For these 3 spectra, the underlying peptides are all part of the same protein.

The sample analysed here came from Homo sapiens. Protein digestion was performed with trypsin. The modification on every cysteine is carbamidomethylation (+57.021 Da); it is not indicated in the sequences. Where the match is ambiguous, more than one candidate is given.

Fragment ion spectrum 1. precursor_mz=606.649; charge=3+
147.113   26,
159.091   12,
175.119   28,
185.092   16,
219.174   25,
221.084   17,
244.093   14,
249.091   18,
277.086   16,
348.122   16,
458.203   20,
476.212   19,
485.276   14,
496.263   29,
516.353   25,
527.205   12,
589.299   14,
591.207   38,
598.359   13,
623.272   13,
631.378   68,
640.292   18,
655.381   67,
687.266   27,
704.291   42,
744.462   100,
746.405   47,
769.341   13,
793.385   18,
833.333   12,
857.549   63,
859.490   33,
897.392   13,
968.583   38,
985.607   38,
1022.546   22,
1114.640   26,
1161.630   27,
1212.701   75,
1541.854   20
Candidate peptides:
- M[Oxidation]EAENLEQLIDQKLK	confident, 99%
Ion assignments: 147.11 -> y1 | 516.35 -> y4 | 631.38 -> y5 | 744.46 -> y6 | 857.55 -> y7 | 985.61 -> y8 | 1114.64 -> y9 | 1541.85 -> y13 | 277.09 -> b2 | 348.12 -> b3 | 591.21 -> b5 | 704.29 -> b6 | 833.33 -> b7 | 968.58 -> y8-NH3 | 640.29 -> b6-CH4SO | 687.27 -> b6-NH3 | 769.34 -> b7-CH4SO | 897.39 -> b8-CH4SO | 249.09 -> a2 | 244.09 -> int. EN | 485.28 -> int. IDQK

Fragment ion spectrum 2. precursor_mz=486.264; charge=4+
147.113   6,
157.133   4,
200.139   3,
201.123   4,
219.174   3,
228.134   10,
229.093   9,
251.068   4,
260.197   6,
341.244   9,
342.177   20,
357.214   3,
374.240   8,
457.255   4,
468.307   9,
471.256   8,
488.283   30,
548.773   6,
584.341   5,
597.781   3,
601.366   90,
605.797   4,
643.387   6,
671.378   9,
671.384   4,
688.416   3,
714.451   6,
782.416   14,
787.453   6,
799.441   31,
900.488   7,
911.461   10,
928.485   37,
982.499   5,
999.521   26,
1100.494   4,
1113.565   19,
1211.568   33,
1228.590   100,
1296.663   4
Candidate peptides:
- KGRDTLQEANDILNNLK	confident, 99%
Ion assignments: 147.11 -> y1 | 260.20 -> y2 | 374.24 -> y3 | 488.28 -> y4 | 601.37 -> y5 | 714.45 -> y6 | 457.26 -> b4 | 671.38 -> b6 | 799.44 -> b7 | 928.49 -> b8 | 999.52 -> b9 | 1113.57 -> b10 | 1228.59 -> b11 | 357.21 -> y3-NH3 | 471.26 -> y4-NH3 | 584.34 -> y5-NH3 | 782.42 -> b7-NH3 | 911.46 -> b8-NH3 | 982.50 -> b9-NH3 | 548.77 -> b10-NH3^2 | 1211.57 -> b11-NH3 | 605.80 -> b11-H2O^2 | 643.39 -> a6 | 900.49 -> a8 | 200.14 -> int. LN-CO | 228.13 -> int. LN | 229.09 -> int. NN | 342.18 -> int. LNN

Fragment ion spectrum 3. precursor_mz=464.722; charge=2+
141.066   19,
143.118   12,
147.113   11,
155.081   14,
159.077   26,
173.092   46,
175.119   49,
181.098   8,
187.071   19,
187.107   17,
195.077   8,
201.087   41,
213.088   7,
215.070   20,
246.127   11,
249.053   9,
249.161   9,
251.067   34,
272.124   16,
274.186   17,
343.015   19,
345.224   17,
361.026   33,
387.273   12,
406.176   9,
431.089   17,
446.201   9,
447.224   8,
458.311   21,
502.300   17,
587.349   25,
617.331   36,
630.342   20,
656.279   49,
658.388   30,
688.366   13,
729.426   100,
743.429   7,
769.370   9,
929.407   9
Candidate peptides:
- [Gln->pyro-Glu]-QEADDIVR	confident, 99%
Ion assignments: 175.12 -> y1 | 274.19 -> y2 | 387.27 -> y3 | 502.30 -> y4 | 617.33 -> y5 | 688.37 -> y6 | 213.09 -> a2

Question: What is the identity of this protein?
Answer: Laminin subunit gamma-1 (LAMC1, P11047).